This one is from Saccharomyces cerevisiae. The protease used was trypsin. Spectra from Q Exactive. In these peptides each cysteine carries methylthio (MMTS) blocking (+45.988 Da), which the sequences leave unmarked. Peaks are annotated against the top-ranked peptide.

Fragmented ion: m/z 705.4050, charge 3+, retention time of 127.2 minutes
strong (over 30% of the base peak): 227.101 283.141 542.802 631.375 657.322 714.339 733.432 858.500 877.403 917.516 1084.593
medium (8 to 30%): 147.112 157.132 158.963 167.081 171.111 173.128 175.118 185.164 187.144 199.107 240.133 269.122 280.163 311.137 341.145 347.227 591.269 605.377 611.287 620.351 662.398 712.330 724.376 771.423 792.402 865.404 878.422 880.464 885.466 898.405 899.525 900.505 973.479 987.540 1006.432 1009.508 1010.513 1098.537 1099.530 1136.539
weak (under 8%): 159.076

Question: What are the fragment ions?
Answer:
mz,ion
147.112,y1+ +K
347.227,y3+ +SI
631.375,y6+ +ANV
858.500,y8+ +NL
987.540,y9+ +E
1084.593,y10+ +P
542.802,y10++
605.377,b5+
662.398,b6+ +G
733.432,b7+ +A
917.516,b9+ +PS
171.111,int. LG
199.107,int. PE-CO
227.101,int. PE
341.145,int. PEN

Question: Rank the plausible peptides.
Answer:
  ILHQLGAPSIPENLANVSIK, probability 99%

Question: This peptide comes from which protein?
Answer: U3 small nucleolar RNA-associated protein 20 (UTP20, P35194), residues 2280 to 2299.

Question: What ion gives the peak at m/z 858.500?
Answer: m/z: 858.500 | Ion: y8+ | Description: the last 8 residues (NLANVSIK), charge 1+